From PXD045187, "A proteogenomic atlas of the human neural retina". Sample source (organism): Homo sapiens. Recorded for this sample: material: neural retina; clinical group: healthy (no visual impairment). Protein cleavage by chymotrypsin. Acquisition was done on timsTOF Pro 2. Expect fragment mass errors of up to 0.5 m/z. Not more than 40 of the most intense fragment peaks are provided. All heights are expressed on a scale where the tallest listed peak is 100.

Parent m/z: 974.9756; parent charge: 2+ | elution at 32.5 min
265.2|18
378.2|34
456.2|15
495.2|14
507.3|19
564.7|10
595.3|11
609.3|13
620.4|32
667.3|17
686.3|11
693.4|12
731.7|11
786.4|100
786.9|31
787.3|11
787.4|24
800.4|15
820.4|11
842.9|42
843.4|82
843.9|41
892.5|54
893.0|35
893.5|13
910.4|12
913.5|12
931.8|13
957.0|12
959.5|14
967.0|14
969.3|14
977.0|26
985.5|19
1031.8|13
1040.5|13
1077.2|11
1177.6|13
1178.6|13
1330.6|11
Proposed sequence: DVDGNGTISKNEVLEIVM[Oxidation], probability 90%
Chemical formula: C81H137N21O32S; Theoretical neutral mass: 1947.9459 Da; Mass error: -4.8 ppm; Cleavages seen: 6 of 17; Protein match: Recoverin (RCVRN, P35243); Protein positions: 110-127; Species: Homo sapiens; Residues the ladder does not order: D1-I8, S9-V13
Fragment matches: y2 at 265.2, y3 at 378.2, y4 at 507.3, y5 at 620.4, b15^2+ at 786.4, b16^2+ at 842.9, b17^2+ at 892.5, a10 at 959.5, y10 at 1177.6